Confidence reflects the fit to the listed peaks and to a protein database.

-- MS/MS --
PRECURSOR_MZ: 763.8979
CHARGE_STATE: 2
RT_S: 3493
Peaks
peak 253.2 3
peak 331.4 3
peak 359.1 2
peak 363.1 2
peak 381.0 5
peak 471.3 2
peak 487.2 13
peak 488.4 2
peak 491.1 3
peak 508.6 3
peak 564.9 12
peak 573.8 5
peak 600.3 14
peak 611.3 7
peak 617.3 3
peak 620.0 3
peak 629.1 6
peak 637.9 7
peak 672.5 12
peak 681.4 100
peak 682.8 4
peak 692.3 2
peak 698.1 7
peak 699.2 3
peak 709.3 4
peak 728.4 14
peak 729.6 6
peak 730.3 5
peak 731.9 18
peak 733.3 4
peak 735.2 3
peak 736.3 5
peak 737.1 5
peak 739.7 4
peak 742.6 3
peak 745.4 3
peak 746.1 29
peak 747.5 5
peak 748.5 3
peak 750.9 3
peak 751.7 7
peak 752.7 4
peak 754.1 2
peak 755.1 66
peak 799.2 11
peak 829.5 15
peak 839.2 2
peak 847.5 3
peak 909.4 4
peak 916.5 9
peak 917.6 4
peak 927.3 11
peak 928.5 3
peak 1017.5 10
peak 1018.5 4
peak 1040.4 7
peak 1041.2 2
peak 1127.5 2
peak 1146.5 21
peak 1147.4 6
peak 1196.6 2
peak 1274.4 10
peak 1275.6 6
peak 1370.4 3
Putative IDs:
- [TMT6plex]-TGVIQTSTEQSF (0.99)
PTMs: a TMT 6/10/11-plex tag on the N-terminus
Theoretical neutral mass: 1525.7827 Da
Error: -0.9 ppm
Share of listed intensity explained: 44%
Cleavages seen: 9 of 11
Protein: Microtubule-associated protein 2 (Map2, P20357)
Protein positions: 466-477
Protein's organism: Mus musculus
Neutral mass: 1525.781 Da
Order not shown by the fragments: G2-V3, S11-F12
Identified fragments:
y2	253.2
y3-18	363.1
y3	381.0
b3	487.2
b3 iso1	488.4
b4	600.3
b5	728.4
p-18^2	755.1
y7	799.2
b6	829.5
y8-18	909.4
b7	916.5
b7 iso1	917.6
y8	927.3
b8	1017.5
b8 iso1	1018.5
y9	1040.4
y9 iso1	1041.2
b9	1146.5
b9 iso1	1147.4
y11	1196.6
b10	1274.4
b10 iso1	1275.6

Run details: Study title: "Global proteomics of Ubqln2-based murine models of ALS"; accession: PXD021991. Species in the dataset: Homo sapiens and Mus musculus. The digest was prepared with trypsin. Spectra were acquired by CID fragmentation. Fragment masses are of low resolution, good to about 0.5 m/z.